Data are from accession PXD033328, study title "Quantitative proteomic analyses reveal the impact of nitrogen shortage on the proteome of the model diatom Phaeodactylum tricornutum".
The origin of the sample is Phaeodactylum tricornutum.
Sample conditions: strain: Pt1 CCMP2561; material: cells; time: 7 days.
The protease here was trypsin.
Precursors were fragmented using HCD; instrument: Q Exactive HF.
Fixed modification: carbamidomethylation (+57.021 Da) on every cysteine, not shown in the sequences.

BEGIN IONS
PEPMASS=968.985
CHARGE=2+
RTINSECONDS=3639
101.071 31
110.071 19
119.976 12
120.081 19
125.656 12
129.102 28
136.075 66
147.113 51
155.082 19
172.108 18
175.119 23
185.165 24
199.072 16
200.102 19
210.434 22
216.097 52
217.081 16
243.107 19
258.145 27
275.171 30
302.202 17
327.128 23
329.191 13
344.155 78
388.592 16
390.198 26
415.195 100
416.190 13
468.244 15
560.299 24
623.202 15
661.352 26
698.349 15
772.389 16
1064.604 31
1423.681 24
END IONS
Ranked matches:
1) TNQAVTSEGLFQTAVDQK: 99%
Mods: none
Chemical formula: C82H133N23O31
Bonds covered: 8 of 17
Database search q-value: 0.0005
Species: Phaeodactylum tricornutum
Observed mass: 1935.955 Da
Residues whose order the peaks leave open: T1-N2, V5-Q12, A14-V15
What each peak is:
- imm. Q, 101.07
- imm. F, 120.08
- y1-H2O, 129.10
- y1, 147.11
- int(QA-CO), 172.11
- b2-NH3, 199.07
- int(QA), 200.10
- b2, 216.10
- int(SE), 217.08
- int(NQ), 243.11
- y2-NH3, 258.15
- y2, 275.17
- b3-NH3, 327.13
- b3, 344.16
- y3, 390.20
- b4, 415.20
- y5, 560.30
- y6, 661.35
- y7-NH3, 772.39